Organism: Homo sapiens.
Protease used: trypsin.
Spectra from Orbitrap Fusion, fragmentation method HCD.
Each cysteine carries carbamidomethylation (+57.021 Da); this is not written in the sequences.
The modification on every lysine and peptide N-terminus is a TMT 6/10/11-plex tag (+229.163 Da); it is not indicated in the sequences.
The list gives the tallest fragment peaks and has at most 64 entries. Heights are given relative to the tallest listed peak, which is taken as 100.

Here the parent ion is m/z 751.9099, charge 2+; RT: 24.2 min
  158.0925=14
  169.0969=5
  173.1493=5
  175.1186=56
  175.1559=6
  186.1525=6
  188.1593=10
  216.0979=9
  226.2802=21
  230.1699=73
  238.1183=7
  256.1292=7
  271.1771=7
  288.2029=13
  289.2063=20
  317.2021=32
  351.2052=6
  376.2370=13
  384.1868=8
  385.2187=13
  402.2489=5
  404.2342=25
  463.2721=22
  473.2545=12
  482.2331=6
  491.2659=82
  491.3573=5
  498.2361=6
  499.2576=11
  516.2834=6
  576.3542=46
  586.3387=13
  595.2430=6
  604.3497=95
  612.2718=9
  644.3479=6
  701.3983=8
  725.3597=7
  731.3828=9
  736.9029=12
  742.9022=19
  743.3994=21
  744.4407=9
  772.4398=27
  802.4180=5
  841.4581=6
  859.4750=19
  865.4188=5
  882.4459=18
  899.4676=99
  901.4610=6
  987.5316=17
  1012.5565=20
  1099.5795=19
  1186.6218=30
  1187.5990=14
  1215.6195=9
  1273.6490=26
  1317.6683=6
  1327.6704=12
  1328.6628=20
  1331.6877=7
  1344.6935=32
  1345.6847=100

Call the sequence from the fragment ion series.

Precursor m/z = 751.9099, charge = 2+, neutral mass = 1501.805 Da.

Reading the y ions from the C-terminus, with water plus a proton (19.018) as the start:
y1 175.1186: +156.1008 = R
y2 288.2029: +113.0843 = L/I
y3 402.2489: +114.0460 = N
y4 516.2834: +114.0345 = N
y5 644.3479: +128.0645 = Q
y6 731.3828: +87.0349 = S
y7 802.4180: +71.0352 = A
y8 899.4676: +97.0496 = P
y9 1012.5565: +113.0889 = L/I
y10 1099.5795: +87.0230 = S
y11 1186.6218: +87.0423 = S
Intact peptide (MH+) less the final y ion: 316.19 = S with the terminal +229.16

From a start of one proton (1.007), the b ions read from the N-terminal end:
b1 317.2021: +316.1948 = S with the terminal +229.16
b2 404.2342: +87.0321 = S
b3 491.2659: +87.0317 = S
b4 604.3497: +113.0838 = L/I
b5 701.3983: +97.0486 = P
b6 772.4398: +71.0415 = A
b7 859.4750: +87.0352 = S
b8 987.5316: +128.0566 = Q
b10 1215.6195: +228.0879 = possibly M + P, or N + N
Delta mass, final b ion to full peptide (MH+ minus water): 269.18 = possibly L/I + R

It matches SSSLPASQNNLR, which is 1501.805 Da by calculation. These steps cannot tell L from I.

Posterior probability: 99%
Fragment ions:
mz,ion
158.0925,y1-NH3
169.0969,PA internal
175.1186,y1
216.0979,SQ internal
230.1699,cleaved tag
238.1183,PAS-H2O internal
256.1292,PAS internal
271.1771,y2-NH3
288.2029,y2
289.2063,a1
317.2021,b1
376.2370,a2
384.1868,PASQ internal
385.2187,y3-NH3
402.2489,y3
404.2342,b2
463.2721,a3
473.2545,b3-H2O
491.2659,b3
499.2576,y4-NH3
516.2834,y4
576.3542,a4
586.3387,b4-H2O
604.3497,b4
612.2718,PASQNN internal
644.3479,y5
701.3983,b5
731.3828,y6
742.9022,prec-H2O²⁺
743.3994,prec-NH3²⁺
744.4407,a6
772.4398,b6
802.4180,y7
841.4581,b7-H2O
859.4750,b7
882.4459,y8-NH3
899.4676,y8
987.5316,b8
1012.5565,y9
1099.5795,y10
1186.6218,y11
1215.6195,b10